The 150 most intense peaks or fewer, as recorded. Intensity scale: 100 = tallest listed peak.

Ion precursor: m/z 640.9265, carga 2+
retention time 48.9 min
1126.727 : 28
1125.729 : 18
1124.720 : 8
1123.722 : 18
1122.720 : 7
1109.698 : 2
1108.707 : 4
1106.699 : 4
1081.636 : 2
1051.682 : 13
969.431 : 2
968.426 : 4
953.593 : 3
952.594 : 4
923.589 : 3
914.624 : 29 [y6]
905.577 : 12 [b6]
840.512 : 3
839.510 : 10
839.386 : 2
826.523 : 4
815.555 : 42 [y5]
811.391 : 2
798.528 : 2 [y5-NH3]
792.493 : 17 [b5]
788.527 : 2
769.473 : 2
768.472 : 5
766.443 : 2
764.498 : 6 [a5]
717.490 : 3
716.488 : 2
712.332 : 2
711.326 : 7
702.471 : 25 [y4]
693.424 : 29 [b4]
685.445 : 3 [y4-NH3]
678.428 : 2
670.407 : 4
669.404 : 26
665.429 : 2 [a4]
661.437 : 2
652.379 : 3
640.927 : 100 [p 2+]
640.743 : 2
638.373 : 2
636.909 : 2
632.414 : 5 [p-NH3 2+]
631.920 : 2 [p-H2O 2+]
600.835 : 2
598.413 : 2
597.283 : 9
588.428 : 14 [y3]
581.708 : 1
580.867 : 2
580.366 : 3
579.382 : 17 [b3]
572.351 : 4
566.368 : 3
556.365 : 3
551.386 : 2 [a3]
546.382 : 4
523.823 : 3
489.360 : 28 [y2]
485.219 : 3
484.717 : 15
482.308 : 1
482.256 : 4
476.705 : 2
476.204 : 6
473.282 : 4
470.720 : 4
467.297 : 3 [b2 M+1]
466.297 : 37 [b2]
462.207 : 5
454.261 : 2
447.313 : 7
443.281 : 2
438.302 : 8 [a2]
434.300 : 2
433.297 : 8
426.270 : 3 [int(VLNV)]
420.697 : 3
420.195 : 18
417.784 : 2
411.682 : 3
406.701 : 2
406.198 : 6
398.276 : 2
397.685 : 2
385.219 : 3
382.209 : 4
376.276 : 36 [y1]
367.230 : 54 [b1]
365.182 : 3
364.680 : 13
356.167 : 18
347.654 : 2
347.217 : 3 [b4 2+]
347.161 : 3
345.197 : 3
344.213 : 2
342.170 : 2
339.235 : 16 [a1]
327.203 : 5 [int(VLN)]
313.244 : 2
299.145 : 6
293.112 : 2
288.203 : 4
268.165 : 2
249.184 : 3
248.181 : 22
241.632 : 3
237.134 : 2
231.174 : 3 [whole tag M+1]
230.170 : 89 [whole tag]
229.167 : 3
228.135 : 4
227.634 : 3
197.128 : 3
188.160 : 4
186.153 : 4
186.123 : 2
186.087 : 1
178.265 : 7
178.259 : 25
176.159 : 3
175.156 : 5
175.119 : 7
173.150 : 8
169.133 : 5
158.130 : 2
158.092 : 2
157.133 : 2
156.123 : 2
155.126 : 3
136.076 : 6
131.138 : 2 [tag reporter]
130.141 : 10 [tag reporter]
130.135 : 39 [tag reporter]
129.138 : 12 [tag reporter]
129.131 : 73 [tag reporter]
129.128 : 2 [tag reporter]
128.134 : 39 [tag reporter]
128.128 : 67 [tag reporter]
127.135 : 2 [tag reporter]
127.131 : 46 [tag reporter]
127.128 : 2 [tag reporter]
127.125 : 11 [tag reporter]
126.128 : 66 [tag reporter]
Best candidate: [TMT6plex]-HVLNVLK[TMT6plex]
Probability: 99%
Other candidates: none in contention
Mods: a TMT 6/10/11-plex tag on the N-terminus and a TMT 6/10/11-plex tag on K7
Theoretical neutral mass: 1279.8382 Da
Precursor mass error: +0.2 ppm
Share of listed intensity explained: 64%
Bonds covered: 6 of 6
Species: Cricetulus griseus
Measured neutral mass: 1279.838 Da
Order taken from the database: none
Apparently also in the isolation window: [TMT6plex]-DHDNQEIAVPVANLR [z=3] - y1 175.119, y2 288.203, y4 473.282, b2 482.256, y5 572.351, b3 597.283, y6 669.404, b4 711.326, y7 768.472, b5 839.386, y8 839.510, y9 952.594, b6 968.426, y10 1081.636

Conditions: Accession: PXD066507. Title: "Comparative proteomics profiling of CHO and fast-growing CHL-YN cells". Organism(s): Cricetulus griseus. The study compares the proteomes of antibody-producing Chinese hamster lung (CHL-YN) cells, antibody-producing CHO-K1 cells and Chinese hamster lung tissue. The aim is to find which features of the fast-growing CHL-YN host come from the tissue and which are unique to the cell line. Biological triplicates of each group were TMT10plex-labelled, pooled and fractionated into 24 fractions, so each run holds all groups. Conditions of this sample: tmt channels: CHO-K1-IgG cells, CHL-YN-IgG cells, lung tissue (triplicates); fraction: 23. Digest: trypsin. Spectra were recorded on Orbitrap Fusion Lumos using HCD fragmentation.